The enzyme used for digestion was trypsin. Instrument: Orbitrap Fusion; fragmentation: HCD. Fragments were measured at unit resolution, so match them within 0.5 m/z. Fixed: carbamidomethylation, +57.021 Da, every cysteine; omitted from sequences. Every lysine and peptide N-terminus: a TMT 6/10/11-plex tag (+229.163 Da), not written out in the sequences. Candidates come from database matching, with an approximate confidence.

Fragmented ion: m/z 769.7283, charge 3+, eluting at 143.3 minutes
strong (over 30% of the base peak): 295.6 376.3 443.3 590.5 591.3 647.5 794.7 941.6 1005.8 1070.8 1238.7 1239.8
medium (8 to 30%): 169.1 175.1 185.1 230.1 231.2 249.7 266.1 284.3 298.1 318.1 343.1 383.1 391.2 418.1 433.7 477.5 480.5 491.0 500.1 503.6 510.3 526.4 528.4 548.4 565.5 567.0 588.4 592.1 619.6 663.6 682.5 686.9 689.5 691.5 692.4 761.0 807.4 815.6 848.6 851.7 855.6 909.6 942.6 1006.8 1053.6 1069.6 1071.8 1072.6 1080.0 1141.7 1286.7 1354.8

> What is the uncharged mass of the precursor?
Computed: 2306.163 Da. Method: (m/z − 1.00728) × 3.

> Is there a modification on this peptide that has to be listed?
Yes. Mods: oxidation on M3.

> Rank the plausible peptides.
VNM(+15.99)PPAVDPAEFFVLMER (confidence 99%)

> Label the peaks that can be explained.
y1 (175.1); y4 (548.4); y5 (647.5); y6 (794.7); y7 (941.6); y8 (1070.8); y9 (1141.7); y10 (1238.7); b2 (443.3); b3 (590.5); b6 (855.6); b8 (1069.6); b10++ (619.6); y8-NH3 (1053.6); b3 iso1 (591.3); y7 iso1 (942.6); y8 iso1 (1071.8)

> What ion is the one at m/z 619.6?
Identity of m/z 619.6: b10++ - the first 10 residues (VNMPPAVDPA), charge 2+.

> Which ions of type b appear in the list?
b2, b3, b6, b8 and b10.

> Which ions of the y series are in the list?
y1, y4, y5, y6, y7, y8, y9 and y10.

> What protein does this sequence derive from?
Small ribosomal subunit protein mS26 (MRPS26, Q9BYN8), residues 42 to 59.